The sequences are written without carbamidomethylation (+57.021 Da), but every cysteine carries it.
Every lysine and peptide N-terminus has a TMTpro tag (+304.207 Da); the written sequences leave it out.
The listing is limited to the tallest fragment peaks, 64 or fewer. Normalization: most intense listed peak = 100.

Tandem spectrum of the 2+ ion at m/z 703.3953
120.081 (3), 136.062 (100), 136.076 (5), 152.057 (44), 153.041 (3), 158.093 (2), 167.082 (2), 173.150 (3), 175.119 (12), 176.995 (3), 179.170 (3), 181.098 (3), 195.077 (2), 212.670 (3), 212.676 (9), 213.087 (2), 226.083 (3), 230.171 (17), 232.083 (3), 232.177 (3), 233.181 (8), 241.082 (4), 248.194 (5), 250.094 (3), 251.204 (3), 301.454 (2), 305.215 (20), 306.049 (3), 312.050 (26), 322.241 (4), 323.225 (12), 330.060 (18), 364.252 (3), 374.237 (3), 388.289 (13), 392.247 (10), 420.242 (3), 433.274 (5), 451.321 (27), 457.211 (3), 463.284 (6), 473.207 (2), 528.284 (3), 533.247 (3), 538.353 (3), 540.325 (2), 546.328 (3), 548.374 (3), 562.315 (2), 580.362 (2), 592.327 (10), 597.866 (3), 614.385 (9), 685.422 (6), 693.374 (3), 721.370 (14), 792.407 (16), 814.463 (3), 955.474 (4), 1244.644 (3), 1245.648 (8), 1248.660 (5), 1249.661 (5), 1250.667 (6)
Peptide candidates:
1. SAEEAYK (prob. 0.99)
PTMs: only the fixed ones | Molecular formula: C50[13C]14H102N10[15N]4O20 | Theoretical neutral mass: 1404.7746 Da | Explained intensity: 26% | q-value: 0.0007
Marked peaks: y1 (451.321), y2 (614.385), y3 (685.422), y4 (814.463), b1 (392.247), b2 (463.284), b3 (592.327), b4 (721.370), b5 (792.407), b6 (955.474), a1 (364.252), a4 (693.374), imm Y (136.076), tag ion (305.215)

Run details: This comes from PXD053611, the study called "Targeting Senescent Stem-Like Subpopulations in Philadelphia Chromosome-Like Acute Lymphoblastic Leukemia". The specimen is from Mus musculus. Conditions of this sample: run type: fraction series; material: leukemia cells from xenograft; health: CRLF2-rearranged Ph-like B-cell acute lymphoblastic leukemia; treatment: ruxolitinib in vivo; extract: TiO2 phosphopeptide enrichment; mixed channels: ruxolitinib 0, 3, 7, 28, 56 days in two xenograft models; fraction: 3. Enzyme used for proteolysis: trypsin. Acquired on Q Exactive HF with HCD.